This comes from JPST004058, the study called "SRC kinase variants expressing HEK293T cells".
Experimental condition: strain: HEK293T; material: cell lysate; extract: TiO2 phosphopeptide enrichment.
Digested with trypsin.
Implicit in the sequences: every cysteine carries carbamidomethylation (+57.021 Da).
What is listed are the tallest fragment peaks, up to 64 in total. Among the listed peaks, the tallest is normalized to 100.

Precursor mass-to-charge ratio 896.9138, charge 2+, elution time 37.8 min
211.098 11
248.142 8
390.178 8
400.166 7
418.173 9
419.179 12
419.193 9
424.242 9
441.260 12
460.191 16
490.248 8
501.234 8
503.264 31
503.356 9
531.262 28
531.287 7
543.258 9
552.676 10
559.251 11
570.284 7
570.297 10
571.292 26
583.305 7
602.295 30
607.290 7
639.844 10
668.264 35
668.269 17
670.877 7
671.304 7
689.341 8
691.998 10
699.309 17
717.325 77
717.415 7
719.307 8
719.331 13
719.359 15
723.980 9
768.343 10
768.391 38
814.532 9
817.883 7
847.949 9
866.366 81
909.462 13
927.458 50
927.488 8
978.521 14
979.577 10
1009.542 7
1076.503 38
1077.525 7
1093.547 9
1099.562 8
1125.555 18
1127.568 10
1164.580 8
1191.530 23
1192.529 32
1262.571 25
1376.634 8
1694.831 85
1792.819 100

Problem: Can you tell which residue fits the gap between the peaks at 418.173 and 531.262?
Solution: The residue mass of leucine or isoleucine (L/I) is 113.084, which matches the gap of 113.089.

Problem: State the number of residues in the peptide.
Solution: 16 residues.

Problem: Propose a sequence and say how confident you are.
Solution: SAVCIADPLPTPS(ph)QEK
Probability correct: 0.98
Other possibilities: nothing close

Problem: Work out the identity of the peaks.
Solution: a4 at 390.178, b4-H2O at 400.166, b4 at 418.173, a5 at 503.264, b5 at 531.262, y5-H3PO4 at 570.284, b6 at 602.295, y5 at 668.264, b7-H2O at 699.309, b7 at 717.325, y13-H3PO4^2 at 719.359, y13^2 at 768.343, y7-H3PO4 at 768.391, y14^2 at 817.883, y7 at 866.366, b9-H2O at 909.462, b9 at 927.458, y9-H3PO4 at 978.521, y9 at 1076.503, y10-H3PO4 at 1093.547, b11 at 1125.555, y11-H3PO4 at 1164.580, y10 at 1191.530, y10+i at 1192.529, y11 at 1262.571, precursor at 1792.819

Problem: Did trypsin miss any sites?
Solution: The peptide contains none.

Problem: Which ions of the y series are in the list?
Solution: y5, y7, y9, y10, y11, y13 and y14.

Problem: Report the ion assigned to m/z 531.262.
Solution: Ion b5 is the peak at m/z 531.262: the first 5 residues (SAVCI), charge 1+.